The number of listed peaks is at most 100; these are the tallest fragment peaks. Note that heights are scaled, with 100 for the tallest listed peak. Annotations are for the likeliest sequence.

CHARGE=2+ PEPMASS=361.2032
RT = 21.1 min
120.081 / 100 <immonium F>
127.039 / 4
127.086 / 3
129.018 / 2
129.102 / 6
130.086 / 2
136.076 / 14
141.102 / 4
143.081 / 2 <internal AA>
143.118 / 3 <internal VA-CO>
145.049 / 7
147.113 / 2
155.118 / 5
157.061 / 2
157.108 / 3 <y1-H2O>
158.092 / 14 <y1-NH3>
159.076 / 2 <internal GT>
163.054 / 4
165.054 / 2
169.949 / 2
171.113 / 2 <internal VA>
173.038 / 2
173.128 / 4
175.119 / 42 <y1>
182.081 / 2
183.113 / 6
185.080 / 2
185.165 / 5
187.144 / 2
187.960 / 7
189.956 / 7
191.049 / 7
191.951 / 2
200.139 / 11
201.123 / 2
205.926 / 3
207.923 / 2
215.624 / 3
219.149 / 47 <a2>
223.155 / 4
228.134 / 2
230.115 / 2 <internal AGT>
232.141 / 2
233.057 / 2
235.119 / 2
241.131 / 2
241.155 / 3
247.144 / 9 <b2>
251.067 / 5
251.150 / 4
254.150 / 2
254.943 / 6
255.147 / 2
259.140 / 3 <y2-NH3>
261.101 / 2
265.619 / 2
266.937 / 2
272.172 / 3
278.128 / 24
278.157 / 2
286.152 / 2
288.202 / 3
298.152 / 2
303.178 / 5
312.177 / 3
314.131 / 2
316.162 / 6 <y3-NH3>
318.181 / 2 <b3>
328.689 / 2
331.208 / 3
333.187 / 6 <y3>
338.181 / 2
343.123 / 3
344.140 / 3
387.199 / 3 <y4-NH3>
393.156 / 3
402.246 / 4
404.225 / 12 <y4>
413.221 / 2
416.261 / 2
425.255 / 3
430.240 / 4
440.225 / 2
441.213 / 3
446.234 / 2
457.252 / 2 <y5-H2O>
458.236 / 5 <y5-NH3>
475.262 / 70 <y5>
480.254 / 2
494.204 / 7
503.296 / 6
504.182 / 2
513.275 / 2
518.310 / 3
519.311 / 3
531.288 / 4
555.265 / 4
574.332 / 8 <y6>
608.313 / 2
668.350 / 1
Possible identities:
1) FVAAGTR - very high
Elemental formula: C32H52N10O9
Mass error: -0.0 ppm
Bond coverage: 5 of 6
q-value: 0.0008
Taxon: Salpingoeca rosetta
Observed mass: 720.392 Da
Residues whose order the peaks leave open: G5-T6

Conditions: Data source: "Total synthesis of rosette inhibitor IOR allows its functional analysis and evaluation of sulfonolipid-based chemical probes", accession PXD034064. The digesting enzyme was trypsin.